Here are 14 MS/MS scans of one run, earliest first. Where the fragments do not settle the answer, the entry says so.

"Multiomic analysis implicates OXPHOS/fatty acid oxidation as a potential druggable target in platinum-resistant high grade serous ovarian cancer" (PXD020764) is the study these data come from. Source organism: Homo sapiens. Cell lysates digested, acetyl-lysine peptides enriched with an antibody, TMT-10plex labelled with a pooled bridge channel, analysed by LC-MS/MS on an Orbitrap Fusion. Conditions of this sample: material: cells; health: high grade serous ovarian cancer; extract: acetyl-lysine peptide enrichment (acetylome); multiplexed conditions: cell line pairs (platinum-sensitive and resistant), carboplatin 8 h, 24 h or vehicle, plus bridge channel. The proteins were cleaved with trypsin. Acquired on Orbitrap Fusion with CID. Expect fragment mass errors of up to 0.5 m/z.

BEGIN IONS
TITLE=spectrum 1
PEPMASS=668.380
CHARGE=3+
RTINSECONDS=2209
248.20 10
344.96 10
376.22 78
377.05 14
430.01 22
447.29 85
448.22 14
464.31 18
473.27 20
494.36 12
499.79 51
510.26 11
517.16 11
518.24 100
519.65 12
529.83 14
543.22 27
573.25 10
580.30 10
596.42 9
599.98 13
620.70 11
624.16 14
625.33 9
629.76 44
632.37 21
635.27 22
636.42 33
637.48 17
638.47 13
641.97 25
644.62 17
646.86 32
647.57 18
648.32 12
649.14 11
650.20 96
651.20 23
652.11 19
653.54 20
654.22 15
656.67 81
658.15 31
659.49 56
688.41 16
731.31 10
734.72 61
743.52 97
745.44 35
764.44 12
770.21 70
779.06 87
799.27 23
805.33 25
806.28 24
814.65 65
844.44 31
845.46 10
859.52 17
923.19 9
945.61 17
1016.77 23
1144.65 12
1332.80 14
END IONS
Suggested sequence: [TMT6plex]-ANGTSALTAQNGK[Acetyl]AAK[TMT6plex], 99%
Fragment annotation: y1 at 376.22 | y2 at 447.29 | y3 at 518.24 | y4 at 688.41 | y4 2+ at 344.96 | y5 at 745.44 | y6 at 859.52 | y7 2+ at 494.36 | y8 2+ at 529.83 | y9 2+ at 580.30 | b4 at 573.25 | b6 at 731.31 | b7 at 844.44 | b8 at 945.61 | b8 2+ at 473.27 | b10 at 1144.65 | b11 2+ at 629.76 | b12 2+ at 658.15 | b13 2+ at 743.52 | b14 2+ at 779.06 | b15 2+ at 814.65 | b8-H2O 2+ at 464.31 | b9-H2O 2+ at 499.79 | a5 at 632.37 | y1 13C at 377.05 | y2 13C at 448.22 | b7 13C at 845.46

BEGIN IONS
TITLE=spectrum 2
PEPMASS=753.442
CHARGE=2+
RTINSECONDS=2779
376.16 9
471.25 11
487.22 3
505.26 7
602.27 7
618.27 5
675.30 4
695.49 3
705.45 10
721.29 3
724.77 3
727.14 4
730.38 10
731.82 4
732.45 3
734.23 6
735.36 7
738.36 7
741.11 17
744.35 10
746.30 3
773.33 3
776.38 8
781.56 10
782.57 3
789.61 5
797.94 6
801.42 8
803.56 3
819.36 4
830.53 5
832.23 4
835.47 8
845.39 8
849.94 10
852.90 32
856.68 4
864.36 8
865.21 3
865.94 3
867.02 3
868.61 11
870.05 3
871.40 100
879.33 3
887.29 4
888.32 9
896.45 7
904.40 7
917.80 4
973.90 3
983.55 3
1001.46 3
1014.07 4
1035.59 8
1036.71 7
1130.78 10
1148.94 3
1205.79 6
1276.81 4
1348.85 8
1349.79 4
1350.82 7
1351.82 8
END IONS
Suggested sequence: [TMT6plex]-AK[Acetyl]MQASIEK[TMT6plex], 99%
Fragment annotation: y1 at 376.16 | y2 at 505.26 | y3 at 618.27 | y4 at 705.45 | y5 at 776.38 | y6 at 904.40 | y7 at 1035.59 | b2 at 471.25 | b3 at 602.27 | b4 at 730.38 | b5 at 801.42 | b6 at 888.32 | b7 at 1001.46 | y2-H2O at 487.22 | b6-NH3 at 871.40 | b7-H2O at 983.55 | parent-H2O 2+ at 744.35 | y7 13C at 1036.71

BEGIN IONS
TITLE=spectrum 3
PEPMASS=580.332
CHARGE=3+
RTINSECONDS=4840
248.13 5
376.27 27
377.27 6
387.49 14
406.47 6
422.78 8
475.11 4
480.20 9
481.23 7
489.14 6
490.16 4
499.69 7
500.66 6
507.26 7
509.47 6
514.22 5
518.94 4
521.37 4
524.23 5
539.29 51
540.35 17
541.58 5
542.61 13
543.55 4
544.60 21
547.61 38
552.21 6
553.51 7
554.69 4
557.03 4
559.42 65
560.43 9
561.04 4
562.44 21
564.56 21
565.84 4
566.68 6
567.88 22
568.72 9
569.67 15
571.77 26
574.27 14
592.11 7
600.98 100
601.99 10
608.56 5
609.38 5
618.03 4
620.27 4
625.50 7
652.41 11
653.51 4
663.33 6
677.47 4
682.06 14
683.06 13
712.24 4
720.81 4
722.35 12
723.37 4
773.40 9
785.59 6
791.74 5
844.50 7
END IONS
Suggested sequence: [TMT6plex]-MELK[Acetyl]ADQLYK[TMT6plex], 99%
Fragment annotation: y1 at 376.27 | y2 at 539.29 | y3 at 652.41 | y8 2+ at 625.50 | b4 at 773.40 | b4 2+ at 387.49 | b5 at 844.50 | b5 2+ at 422.78 | b6 2+ at 480.20 | b7 2+ at 544.60 | b8 2+ at 600.98 | parent-H2O 3+ at 574.27 | y1 13C at 377.27 | y2 13C at 540.35 | y3 13C at 653.51

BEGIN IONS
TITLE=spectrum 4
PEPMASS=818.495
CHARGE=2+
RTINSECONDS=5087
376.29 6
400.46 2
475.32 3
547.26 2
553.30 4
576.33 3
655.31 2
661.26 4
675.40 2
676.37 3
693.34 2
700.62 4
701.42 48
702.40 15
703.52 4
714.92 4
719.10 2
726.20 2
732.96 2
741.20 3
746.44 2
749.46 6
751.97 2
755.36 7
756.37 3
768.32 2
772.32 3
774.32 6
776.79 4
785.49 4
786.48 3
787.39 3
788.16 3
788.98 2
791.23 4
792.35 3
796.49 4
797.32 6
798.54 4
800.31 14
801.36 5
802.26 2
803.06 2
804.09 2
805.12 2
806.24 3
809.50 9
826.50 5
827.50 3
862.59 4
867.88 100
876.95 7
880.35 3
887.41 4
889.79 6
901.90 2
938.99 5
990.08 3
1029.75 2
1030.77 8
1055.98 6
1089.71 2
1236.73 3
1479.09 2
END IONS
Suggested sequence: [TMT6plex]-K[Acetyl]FNILGTNTK[TMT6plex], 90%
Fragment annotation: y1 at 376.29 | y5 at 749.46 | y6 at 862.59 | y8 at 1089.71 | y9 at 1236.73 | b1 at 400.46 | b2 at 547.26 | b3 at 661.26 | y4-NH3 at 675.40 | a4 at 746.44 | parent-H2O 2+ at 809.50

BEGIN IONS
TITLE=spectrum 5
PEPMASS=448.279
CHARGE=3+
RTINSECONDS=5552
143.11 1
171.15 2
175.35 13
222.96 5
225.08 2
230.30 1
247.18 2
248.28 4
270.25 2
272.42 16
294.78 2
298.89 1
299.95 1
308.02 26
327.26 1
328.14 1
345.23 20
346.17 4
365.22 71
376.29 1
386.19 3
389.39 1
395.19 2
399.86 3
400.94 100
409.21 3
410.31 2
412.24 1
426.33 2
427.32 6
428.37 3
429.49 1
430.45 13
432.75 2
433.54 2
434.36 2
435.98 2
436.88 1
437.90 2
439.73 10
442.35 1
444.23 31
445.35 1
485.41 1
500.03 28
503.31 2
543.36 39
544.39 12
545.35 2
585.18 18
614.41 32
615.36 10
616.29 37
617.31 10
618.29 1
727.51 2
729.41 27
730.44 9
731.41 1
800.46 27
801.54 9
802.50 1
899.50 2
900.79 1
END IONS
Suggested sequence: [TMT6plex]-ADSLLAVVK[Acetyl]R, 99%
Fragment annotation: y2 at 345.23 | y3 at 444.23 | y4 at 543.36 | y4 2+ at 272.42 | y5 at 614.41 | y5 2+ at 308.02 | y6 at 727.51 | b3 at 503.31 | b4 at 616.29 | b5 at 729.41 | b5 2+ at 365.22 | b6 at 800.46 | b6 2+ at 400.94 | b7 at 899.50 | b8 2+ at 500.03 | b9 2+ at 585.18 | y3-H2O at 426.33 | y3-NH3 at 427.32 | y3 13C at 445.35 | y4 13C at 544.39 | y5 13C at 615.36 | b4 13C at 617.31 | b5 13C at 730.44 | b6 13C at 801.54

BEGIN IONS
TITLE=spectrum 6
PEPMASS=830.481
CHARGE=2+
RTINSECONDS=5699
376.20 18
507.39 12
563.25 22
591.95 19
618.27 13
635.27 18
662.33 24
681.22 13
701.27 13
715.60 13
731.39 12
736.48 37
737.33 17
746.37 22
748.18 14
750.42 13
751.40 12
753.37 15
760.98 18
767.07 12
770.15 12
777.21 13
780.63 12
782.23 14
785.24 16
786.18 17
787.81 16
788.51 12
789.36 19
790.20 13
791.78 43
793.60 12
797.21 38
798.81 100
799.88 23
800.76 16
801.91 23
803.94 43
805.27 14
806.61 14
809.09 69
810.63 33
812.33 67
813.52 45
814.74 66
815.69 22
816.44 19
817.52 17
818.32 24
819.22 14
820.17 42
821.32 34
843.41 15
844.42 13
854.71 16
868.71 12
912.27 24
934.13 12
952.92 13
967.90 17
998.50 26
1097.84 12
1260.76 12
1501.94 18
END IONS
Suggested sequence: [TMT6plex]-GLYVYSLQMK[TMT6plex], 90%
Fragment annotation: y1 at 376.20 | y2 at 507.39 | y3 at 635.27 | y4 at 748.18 | y6 at 998.50 | y8 at 1260.76 | b3 at 563.25 | b4 at 662.33 | b6 at 912.27 | y3-NH3 at 618.27 | y4-NH3 at 731.39 | y5-NH3 at 818.32 | y5-NH3 13C at 819.22

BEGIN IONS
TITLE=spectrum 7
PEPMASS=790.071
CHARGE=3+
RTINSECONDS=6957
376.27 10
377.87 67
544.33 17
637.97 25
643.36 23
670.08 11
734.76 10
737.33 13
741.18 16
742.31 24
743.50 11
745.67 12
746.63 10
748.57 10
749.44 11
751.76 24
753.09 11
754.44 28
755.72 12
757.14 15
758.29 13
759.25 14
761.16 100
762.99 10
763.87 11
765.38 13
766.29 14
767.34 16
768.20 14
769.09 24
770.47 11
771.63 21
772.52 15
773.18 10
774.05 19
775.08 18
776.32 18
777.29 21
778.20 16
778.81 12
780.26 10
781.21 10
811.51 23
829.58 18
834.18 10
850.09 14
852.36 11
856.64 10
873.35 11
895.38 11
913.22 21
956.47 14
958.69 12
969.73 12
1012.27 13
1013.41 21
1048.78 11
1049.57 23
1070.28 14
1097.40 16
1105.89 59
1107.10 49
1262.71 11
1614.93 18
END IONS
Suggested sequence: [TMT6plex]-NSLVVSFLSYC[Carbamidomethyl]DYYRPR, 99%
Fragment annotation: y5 at 754.44 | y5 2+ at 377.87 | y11 2+ at 770.47 | y14 2+ at 913.22 | y15 2+ at 969.73 | y16 2+ at 1013.41 | b3 at 544.33 | b4 at 643.36 | b5 at 742.31 | b6 at 829.58 | b12 at 1614.93 | y5-NH3 at 737.33 | y6-NH3 at 852.36 | b6-H2O at 811.51 | b5 13C at 743.50

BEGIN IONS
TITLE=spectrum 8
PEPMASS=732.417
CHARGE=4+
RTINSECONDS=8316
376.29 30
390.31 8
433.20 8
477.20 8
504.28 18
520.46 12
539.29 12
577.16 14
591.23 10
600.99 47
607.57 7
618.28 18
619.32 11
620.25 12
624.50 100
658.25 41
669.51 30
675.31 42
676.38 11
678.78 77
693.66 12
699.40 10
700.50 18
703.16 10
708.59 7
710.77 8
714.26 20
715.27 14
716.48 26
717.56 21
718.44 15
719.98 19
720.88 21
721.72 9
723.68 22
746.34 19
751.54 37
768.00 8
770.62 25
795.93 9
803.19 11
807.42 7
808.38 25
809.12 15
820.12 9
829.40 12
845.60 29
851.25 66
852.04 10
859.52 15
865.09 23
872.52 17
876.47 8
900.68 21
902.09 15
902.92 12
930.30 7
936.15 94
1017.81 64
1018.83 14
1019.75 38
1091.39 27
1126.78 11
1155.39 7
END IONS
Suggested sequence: [TMT6plex]-VLHNQLVLFHNAIAAYFAGNQK[TMT6plex], 99%
Fragment annotation: y1 at 376.29 | y2 at 504.28 | y3 at 618.28 | y4 at 675.31 | y5 at 746.34 | b13 2+ at 865.09 | b14 2+ at 900.68 | b14 3+ at 600.99 | b15 2+ at 936.15 | b15 3+ at 624.50 | b16 2+ at 1017.81 | b16 3+ at 678.78 | b17 2+ at 1091.39 | b18 2+ at 1126.78 | b18 3+ at 751.54 | b19 2+ at 1155.39 | b21 3+ at 851.25 | b12 2+ or b20 3+ at 808.38 | y4 13C at 676.38

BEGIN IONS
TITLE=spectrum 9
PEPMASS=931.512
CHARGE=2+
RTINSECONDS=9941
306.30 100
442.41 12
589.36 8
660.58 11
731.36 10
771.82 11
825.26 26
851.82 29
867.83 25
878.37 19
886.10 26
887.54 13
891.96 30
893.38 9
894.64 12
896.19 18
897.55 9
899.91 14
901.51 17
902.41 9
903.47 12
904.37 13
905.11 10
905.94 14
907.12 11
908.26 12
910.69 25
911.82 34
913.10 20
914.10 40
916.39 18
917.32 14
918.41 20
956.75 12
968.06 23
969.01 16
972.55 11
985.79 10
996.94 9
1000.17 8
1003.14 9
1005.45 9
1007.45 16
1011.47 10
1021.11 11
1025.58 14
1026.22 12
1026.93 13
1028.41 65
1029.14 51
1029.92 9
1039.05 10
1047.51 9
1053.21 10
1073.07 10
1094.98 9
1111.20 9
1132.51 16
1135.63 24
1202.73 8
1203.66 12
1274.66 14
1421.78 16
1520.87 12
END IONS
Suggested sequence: [TMT6plex]-LVFAAYGNVFSAFAR, 90%
Fragment annotation: y8 at 911.82 | y11 at 1202.73 | b2 at 442.41 | b3 at 589.36 | b4 at 660.58 | b5 at 731.36 | b6 at 894.64 | b8-H2O at 1047.51

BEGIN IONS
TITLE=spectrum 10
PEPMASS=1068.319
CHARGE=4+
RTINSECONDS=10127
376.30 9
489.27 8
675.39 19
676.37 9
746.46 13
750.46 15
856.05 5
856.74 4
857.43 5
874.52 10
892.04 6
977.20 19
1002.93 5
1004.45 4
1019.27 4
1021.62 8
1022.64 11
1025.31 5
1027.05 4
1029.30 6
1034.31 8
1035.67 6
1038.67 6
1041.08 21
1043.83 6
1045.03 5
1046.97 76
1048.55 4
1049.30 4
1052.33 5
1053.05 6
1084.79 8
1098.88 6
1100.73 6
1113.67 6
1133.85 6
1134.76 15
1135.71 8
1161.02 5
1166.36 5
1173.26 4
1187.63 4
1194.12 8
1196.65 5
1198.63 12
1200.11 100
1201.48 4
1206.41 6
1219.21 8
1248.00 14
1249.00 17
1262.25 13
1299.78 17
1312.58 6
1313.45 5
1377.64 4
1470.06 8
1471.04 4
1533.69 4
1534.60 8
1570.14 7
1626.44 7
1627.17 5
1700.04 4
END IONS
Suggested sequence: [TMT6plex]-M[Oxidation]LVVLLQANRDPDAGIDEAQVEQDAQALFQAGELK[TMT6plex], 90%
Fragment annotation: y1 at 376.30 | y2 at 489.27 | y4 at 675.39 | y5 at 746.46 | y6 at 874.52 | y7 at 1021.62 | y8 at 1134.76 | b8 at 1113.67 | b13 2+ at 856.05 | b17 2+ at 1034.31 | b20 2+ at 1198.63 | b21 2+ at 1248.00 | y6-NH3 at 857.43 | y9-H2O at 1187.63 | y4 13C at 676.37 | y8 13C at 1135.71

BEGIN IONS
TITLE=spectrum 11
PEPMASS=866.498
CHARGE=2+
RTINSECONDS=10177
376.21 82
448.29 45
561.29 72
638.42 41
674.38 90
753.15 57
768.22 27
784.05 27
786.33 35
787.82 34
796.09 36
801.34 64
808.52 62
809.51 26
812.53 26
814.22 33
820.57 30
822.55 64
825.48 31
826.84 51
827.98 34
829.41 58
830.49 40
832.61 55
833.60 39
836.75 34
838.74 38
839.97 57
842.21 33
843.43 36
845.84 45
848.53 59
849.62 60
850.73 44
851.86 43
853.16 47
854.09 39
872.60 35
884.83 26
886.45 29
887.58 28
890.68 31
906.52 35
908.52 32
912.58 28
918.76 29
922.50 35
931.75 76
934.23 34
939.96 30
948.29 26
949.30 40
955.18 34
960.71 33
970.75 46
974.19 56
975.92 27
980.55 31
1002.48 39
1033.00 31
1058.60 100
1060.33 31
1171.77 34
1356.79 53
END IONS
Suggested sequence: [TMT6plex]-AFLIWAYFDK[TMT6plex], 99%
Fragment annotation: y1 at 376.21 | y3 at 638.42 | y4 at 801.34 | y5 at 872.60 | y6 at 1058.60 | y7 at 1171.77 | b2 at 448.29 | b3 at 561.29 | b4 at 674.38 | b6 at 931.75 | b9 at 1356.79

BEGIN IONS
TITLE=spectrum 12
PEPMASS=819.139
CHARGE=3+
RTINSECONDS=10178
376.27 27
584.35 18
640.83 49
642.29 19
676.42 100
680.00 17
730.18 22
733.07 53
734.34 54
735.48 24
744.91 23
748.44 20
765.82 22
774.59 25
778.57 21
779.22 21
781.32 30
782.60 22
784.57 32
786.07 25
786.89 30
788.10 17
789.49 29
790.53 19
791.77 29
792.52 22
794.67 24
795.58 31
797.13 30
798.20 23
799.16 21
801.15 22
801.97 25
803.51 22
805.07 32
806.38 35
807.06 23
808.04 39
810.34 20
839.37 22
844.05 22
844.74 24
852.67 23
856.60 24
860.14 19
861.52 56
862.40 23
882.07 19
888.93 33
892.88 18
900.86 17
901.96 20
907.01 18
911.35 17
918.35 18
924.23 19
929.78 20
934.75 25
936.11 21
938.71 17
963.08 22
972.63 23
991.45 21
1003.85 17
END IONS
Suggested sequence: [TMT6plex]-LEVAPISDIIAIK[Acetyl]SPDTFVR, 60%
Fragment annotation: y6 at 734.34 | y8 at 991.45 | b4 at 642.29 | b10 2+ at 640.83 | b11 2+ at 676.42 | b12 2+ at 733.07 | b14 2+ at 861.52 | b6 or b14-H2O 2+ at 852.67 | y6 13C at 735.48

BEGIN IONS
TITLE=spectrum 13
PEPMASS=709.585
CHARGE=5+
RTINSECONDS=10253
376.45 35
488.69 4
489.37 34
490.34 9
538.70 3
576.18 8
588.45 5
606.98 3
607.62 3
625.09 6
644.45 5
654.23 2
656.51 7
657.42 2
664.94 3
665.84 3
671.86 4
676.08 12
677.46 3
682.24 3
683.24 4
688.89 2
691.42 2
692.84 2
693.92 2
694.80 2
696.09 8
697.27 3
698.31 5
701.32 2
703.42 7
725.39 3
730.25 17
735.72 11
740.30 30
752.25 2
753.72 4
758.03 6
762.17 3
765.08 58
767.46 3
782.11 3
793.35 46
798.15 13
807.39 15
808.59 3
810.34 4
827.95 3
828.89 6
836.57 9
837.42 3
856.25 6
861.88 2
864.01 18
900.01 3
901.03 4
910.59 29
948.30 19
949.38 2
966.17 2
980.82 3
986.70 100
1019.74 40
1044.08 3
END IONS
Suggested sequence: [TMT6plex]-EAALHIFWNFPGIFGNQQQHYLDVIK[TMT6plex], 90%
Fragment annotation: y2 at 489.37 | y3 at 588.45 | y4 at 703.42 | b10 2+ at 730.25 | b12 2+ at 807.39 | b12-H2O 2+ at 798.15 | y1 or b5 2+ at 376.45 | y12 2+ or a6 at 836.57 | y2 13C at 490.34

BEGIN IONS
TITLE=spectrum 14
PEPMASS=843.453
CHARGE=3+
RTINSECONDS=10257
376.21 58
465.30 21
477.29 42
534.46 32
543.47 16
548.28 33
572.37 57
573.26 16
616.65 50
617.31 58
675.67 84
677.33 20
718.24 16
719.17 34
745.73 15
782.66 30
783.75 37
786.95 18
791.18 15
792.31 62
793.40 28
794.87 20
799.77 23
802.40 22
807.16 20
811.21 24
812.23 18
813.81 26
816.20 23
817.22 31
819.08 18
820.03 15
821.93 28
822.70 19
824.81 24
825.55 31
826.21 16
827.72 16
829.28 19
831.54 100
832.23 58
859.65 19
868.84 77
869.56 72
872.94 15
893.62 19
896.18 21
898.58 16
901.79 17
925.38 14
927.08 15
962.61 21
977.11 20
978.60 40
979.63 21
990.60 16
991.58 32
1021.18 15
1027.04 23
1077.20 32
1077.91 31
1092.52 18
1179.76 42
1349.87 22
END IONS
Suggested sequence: [TMT6plex]-SAALPIFSSFVSNWDEATK[TMT6plex], 99%
Fragment annotation: y1 at 376.21 | y2 at 477.29 | y3 at 548.28 | y4 at 677.33 | y5 at 792.31 | y6 at 978.60 | y7 at 1092.52 | y8 at 1179.76 | b4 at 572.37 | b6 at 782.66 | b11 at 1349.87 | b11 2+ at 675.67 | b12 2+ at 719.17 | b14 2+ at 868.84 | b18 2+ at 1077.20 | b9-H2O 2+ at 543.47 | b4 13C at 573.26 | y5 13C at 793.40 | y6 13C at 979.63